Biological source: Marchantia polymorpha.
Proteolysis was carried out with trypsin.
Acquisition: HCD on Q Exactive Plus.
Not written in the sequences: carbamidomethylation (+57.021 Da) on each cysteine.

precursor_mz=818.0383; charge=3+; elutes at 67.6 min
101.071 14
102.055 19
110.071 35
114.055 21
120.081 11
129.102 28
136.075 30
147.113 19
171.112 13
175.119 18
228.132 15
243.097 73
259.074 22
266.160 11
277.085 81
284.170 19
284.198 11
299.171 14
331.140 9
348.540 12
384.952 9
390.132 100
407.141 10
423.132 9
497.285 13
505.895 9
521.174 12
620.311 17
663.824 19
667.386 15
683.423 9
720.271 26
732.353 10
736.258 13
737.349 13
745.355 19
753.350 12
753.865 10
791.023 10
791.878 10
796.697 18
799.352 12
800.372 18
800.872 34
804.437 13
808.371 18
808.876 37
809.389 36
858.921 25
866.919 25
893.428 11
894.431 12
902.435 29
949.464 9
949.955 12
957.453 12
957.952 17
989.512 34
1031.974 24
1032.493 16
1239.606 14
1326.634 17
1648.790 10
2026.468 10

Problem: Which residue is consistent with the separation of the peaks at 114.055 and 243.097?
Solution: Subtraction gives 129.042, which matches the residue mass of glutamate (E) (129.043).

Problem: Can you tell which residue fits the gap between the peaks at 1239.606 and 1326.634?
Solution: The gap amounts to 87.028; the matching residue is serine (S) at residue mass 87.032.

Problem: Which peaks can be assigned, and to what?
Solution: [(101.07, "immonium Q"), (102.06, "immonium E"), (110.07, "immonium H"), (114.06, "b_1"), (129.10, "y_1-H2O"), (136.08, "immonium Y"), (147.11, "y_1"), (171.11, "internal-AV"), (228.13, "internal-VQ"), (243.10, "b_2"), (259.07, "internal-EM(+15.99)-H2O"), (266.16, "y_2-H2O"), (277.09, "internal-EM(+15.99)"), (284.17, "y_2"), (299.17, "internal-QAV"), (390.13, "b_3"), (423.13, "internal-M(+15.99)M(+15.99)Q"), (620.31, "y_12²⁺"), (663.82, "y_13²⁺"), (667.39, "y_6"), (736.26, "b_6"), (745.36, "y_14²⁺"), (796.70, "parent-CH4SO³⁺"), (800.37, "y_15-H2O²⁺"), (800.87, "y_15-NH3²⁺"), (804.44, "y_7"), (809.39, "y_15²⁺"), (858.92, "y_16²⁺"), (894.43, "y_17²⁺"), (949.46, "y_18-H2O²⁺"), (949.96, "y_18-NH3²⁺"), (989.51, "y_10"), (1031.97, "y_19²⁺"), (1239.61, "y_12"), (1326.63, "y_13")]

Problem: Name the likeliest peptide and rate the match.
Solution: (+42.01)-AEM(+15.99)M(+15.99)QAVQYSSYGGAHAALQHK, 99%

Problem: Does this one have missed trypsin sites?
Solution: Count: 0.